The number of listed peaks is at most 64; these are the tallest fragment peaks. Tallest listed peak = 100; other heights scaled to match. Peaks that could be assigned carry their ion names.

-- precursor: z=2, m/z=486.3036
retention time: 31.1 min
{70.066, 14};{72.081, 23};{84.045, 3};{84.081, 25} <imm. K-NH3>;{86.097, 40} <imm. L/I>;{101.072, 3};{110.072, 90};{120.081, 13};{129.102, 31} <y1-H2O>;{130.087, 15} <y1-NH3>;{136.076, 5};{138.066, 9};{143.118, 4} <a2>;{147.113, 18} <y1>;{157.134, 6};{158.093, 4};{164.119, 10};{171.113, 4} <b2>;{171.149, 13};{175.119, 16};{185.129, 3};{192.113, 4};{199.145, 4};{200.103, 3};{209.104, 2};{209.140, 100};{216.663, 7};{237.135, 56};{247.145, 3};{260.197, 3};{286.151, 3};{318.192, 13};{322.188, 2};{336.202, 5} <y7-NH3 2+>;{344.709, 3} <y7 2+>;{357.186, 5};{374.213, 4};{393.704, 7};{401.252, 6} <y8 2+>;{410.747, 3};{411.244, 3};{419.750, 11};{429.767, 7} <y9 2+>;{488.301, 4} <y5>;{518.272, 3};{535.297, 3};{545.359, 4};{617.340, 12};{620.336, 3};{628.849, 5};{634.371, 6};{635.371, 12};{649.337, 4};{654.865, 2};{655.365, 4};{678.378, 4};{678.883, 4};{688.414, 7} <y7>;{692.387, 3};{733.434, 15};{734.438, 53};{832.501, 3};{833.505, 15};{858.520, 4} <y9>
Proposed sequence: LGISIRGGAK
Posterior probability: 99%
Lower-ranked matches: none found
Calculated monoisotopic mass: 970.5924 Da; Error: +0.3 ppm; Bonds covered: 5 of 9; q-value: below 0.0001; Source protein: Protein scribble homolog (Scrib, Q80U72); Organism: Mus musculus; Order not fixed by the main ion series: S4-I5, R6-A9

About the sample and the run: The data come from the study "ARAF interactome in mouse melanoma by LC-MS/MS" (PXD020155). Sample origin: Mus musculus. Recorded for this sample: strain: NRAS-mutated mouse melanoma cells; material: cultured melanoma cells; medium: HAM F-12 with 10% fetal bovine serum; extract: anti-ARAF immunoprecipitation, on-bead tryptic digest. enzyme=trypsin. Note that the data were acquired on Q Exactive HF-X with HCD fragmentation.